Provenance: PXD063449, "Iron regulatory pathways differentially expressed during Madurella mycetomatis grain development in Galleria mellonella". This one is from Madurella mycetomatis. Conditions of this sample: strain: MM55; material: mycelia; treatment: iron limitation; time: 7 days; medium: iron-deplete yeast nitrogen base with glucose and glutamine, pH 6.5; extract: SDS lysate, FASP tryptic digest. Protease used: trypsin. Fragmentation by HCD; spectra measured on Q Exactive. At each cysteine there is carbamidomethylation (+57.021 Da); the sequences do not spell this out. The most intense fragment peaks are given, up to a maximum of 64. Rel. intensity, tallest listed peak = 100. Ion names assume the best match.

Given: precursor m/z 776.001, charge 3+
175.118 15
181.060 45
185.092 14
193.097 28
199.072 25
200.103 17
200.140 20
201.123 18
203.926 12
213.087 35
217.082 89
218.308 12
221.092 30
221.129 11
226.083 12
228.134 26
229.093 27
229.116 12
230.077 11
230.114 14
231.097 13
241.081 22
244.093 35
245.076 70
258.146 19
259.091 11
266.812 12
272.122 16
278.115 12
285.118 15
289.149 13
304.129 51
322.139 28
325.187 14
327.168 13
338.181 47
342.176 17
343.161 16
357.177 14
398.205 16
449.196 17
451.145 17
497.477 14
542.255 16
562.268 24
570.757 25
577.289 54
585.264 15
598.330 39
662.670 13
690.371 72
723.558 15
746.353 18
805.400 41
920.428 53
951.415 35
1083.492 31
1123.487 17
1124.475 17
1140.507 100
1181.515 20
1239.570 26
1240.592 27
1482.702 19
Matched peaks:
m/z 1140.507: y10
m/z 217.082: a2
m/z 690.371: y6
m/z 245.076: b2
m/z 577.289: y5
m/z 920.428: y8
m/z 805.400: y7
m/z 1083.492: y9
m/z 228.134: internal-IGG
m/z 1239.570: y11
m/z 570.757: y10^2
m/z 1123.487: y10-NH3
m/z 451.145: internal-GYDD
m/z 342.176: internal-NNL
m/z 343.161: internal-NEV
m/z 542.255: y9^2
m/z 357.177: internal-LNE
m/z 289.149: y5^2
Call: DEEENNLNEVGYDDIGGCRK, good, 90%
Modified residues: only the fixed ones | Theoretical neutral mass: 2324.9815 Da | Matched intensity: 42% | Cleavages seen: 8 of 19 | Residues whose order the peaks leave open: D1-E2, E3-E9, G16-K20